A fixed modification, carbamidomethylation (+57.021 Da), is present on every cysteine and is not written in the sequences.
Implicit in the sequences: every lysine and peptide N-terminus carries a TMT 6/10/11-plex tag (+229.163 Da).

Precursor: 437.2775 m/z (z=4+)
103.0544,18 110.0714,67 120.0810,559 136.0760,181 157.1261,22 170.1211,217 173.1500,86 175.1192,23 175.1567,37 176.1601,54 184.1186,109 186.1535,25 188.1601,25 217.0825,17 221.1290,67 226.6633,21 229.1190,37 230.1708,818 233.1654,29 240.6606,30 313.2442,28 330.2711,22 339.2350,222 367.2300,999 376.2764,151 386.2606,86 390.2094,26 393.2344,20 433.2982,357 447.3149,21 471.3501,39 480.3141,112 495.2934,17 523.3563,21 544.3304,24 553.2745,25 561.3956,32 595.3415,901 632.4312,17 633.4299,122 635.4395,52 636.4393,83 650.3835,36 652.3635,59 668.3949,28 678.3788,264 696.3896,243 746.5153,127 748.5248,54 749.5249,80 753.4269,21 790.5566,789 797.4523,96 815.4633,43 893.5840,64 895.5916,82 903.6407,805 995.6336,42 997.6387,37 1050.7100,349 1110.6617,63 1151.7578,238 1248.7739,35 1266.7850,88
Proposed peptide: HLDTFLKGK
Conf.: 0.99
Mods: only the fixed ones
Molecular formula: C73[13C]12H139N16[15N]3O19
Theoretical neutral mass: 1745.0808 Da
Intensity explained: 77%
Cleavages seen: 8 of 8
From protein: Thiopurine S-methyltransferase (TPMT, P51580)
Protein's organism: Homo sapiens
Assignments:
| m/z | ion |
|---|---|
| 367.2300 | b1+ |
| 595.3415 | b3+ |
| 230.1708 | tag ion |
| 903.6407 | y4+ |
| 790.5566 | y3+ |
| 120.0810 | immonium F |
| 433.2982 | y2+ |
| 1050.7100 | y5+ |
| 678.3788 | b4-H2O+ |
| 696.3896 | b4+ |
| 1151.7578 | y6+ |
| 339.2350 | a1+ |
| 376.2764 | y1+ |
| 480.3141 | b2+ |
| 184.1186 | b1++ |
| 1266.7850 | y7+ |
| 110.0714 | immonium H |
| 471.3501 | int LK |
| 229.1190 | int LD |
| 1248.7739 | y7-H2O+ |
| 240.6606 | b2++ |
| 668.3949 | a4+ |
| 217.0825 | int DT |

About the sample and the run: The sample originates from Homo sapiens. Sample conditions: strain: iPSC line with NKX2-1 GFP and SFTPC tdTomato reporters; material: iPSC-derived alveolar epithelial type 2 cells; genotype: doxycycline-inducible KRAS G12D in AAVS1; extract: whole proteome; tmt mix: doxycycline vs vehicle. The digestion used trypsin. Mass spectrometer: Q Exactive HF-X. Fragment peaks have been charge-reduced to 1+ wherever their charge could be determined.